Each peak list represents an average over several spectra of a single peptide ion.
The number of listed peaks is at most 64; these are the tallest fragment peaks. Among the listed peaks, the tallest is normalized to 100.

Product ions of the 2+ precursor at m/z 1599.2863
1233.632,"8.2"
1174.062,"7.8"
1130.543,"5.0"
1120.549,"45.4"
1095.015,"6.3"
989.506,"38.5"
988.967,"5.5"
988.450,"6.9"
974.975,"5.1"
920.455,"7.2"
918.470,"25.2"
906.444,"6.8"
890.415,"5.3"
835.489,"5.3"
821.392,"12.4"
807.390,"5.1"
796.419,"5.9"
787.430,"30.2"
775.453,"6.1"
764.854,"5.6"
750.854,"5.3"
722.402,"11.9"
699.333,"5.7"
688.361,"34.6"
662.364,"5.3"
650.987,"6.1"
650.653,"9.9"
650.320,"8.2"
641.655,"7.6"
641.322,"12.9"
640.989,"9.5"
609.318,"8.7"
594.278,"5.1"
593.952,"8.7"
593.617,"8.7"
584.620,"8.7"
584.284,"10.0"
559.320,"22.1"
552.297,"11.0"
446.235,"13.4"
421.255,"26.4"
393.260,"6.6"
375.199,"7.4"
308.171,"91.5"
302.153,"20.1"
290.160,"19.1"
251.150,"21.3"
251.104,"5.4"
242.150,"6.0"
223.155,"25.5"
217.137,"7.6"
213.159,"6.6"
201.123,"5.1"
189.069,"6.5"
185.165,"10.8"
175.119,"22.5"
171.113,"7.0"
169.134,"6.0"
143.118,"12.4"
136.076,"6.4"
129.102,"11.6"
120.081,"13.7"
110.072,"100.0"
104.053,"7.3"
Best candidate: AVHIMGLLSAGGVHSHEDH(ox)IMAMVELAAER
Confidence: less likely, 35%
Other contenders: AVHIMGLLSAGGVHSH(ox)EDHIMAMVELAAER, less likely, 20%; AVHIMGLLSAGGVH(ox)SHEDHIMAMVELAAER, less likely, 20%; AVHIM(ox)GLLSAGGVHSHEDHIMAMVELAAER, less likely, 10%
The fragments leave the site open.
From protein: 2,3-bisphosphoglycerate-independent phosphoglycerate mutase (gpmI, P37689) | Location: 112-141 | Species: Escherichia coli
Assigned peaks (best match): 110.072 H immonium; 308.171 b3; 1120.549 y10; 989.506 y9; 688.361 y6; 787.430 y7; 421.255 b4; 223.155 internal HI-CO; 918.470 y8; 175.119 y1; 559.320 y5; 251.150 internal HI; 302.153 internal IMG; 290.160 b3-H2O; 446.235 y4; 143.118 a2; 722.402 b7; 552.297 b5; 609.318 b6; 1233.632 y11; 375.199 y3; 104.053 M immonium; 171.113 b2; 906.444 b18^2; 393.260 a4; 189.069 internal MG; 835.489 b8; 201.123 internal LS

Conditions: The sample derives from Escherichia coli. Ions fragmented via HCD.